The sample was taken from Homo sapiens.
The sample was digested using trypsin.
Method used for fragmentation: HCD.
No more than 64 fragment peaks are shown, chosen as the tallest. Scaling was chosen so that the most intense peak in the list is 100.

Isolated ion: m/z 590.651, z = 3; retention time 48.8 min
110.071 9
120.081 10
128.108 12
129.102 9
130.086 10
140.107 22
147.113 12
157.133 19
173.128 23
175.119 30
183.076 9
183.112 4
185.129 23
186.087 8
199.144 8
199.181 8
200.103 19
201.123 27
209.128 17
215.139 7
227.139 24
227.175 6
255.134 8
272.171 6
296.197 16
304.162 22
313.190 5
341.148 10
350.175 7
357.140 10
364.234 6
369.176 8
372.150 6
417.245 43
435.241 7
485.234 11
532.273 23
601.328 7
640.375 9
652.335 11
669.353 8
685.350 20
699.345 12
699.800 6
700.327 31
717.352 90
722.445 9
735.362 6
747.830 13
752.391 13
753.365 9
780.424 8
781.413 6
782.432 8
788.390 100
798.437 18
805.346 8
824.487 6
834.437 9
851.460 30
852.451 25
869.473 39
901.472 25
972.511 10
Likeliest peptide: VTIANADLALAQGDIER
Chance of being right: 0.99
PTMs: none
Molecular formula: C75H128N22O27
Calculated monoisotopic mass: 1768.9319 Da
Explained intensity: 69%
Cleavages seen: 10 of 16
Source protein: Tetratricopeptide repeat protein 21B (TTC21B, Q7Z4L5)
Species: Homo sapiens
Measured neutral mass: 1768.931 Da
Fragment assignments: 175.119 y1+ | 304.162 y2+ | 417.245 y3+ | 209.128 y3++ | 532.273 y4+ | 717.352 y6+ | 788.390 y7+ | 901.472 y8+ | 972.511 y9+ | 201.123 b2+ | 685.350 b7+ | 798.437 b8+ | 869.473 b9+ | 699.345 y6-H2O+ | 700.327 y6-NH3+ | 350.175 y6-H2O++ | 183.112 b2-H2O+ | 296.197 b3-H2O+ | 780.424 b8-H2O+ | 781.413 b8-NH3+ | 851.460 b9-H2O+ | 852.451 b9-NH3+ | 173.128 a2+ | 157.133 int. IA-CO | 185.129 int. IA | 186.087 int. AN | 200.103 int. AQ | 215.139 int. TI | 313.190 int. LAQ | 372.150 int. ANAD